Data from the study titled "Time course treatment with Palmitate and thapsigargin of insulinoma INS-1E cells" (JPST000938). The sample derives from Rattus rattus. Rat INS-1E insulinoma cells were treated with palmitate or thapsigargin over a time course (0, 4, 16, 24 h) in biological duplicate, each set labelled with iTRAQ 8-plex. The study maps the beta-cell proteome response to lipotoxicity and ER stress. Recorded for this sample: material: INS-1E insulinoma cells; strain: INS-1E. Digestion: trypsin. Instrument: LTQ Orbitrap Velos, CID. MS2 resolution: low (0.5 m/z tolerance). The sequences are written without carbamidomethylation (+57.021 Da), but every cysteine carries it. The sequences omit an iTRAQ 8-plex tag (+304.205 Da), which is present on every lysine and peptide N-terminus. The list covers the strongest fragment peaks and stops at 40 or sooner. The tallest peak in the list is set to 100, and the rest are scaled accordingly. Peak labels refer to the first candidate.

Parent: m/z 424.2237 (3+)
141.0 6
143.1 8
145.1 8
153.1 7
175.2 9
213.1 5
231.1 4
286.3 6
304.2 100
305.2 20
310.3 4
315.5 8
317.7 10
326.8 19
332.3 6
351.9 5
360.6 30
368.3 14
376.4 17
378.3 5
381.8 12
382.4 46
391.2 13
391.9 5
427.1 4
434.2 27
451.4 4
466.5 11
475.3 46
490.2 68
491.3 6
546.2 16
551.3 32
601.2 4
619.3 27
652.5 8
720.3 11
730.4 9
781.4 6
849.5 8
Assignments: [(175.2, "y1+"), (304.2, "y2+"), (490.2, "y4+"), (619.3, "y5+"), (310.3, "y5++"), (720.3, "y6+"), (360.6, "y6++"), (434.2, "y7++"), (551.3, "b2+"), (652.5, "b3+"), (326.8, "b3++"), (781.4, "b4+"), (391.2, "b4++"), (286.3, "y2-H2O+"), (601.2, "y5-H2O+"), (382.4, "b4-H2O++"), (475.3, "b6-H2O++"), (376.4, "a1+"), (491.3, "y4+ iso1")]
Shortlist:
- VFTEADER [0.99]
Calculated monoisotopic mass: 1269.6508 Da | Bond coverage: 6 of 7 | Protein match: Phospholipase A-2-activating protein (Plaa, P54319) | Location: 296-303 | Neutral mass: 1269.649 Da | Residues the ladder does not order: A5-D6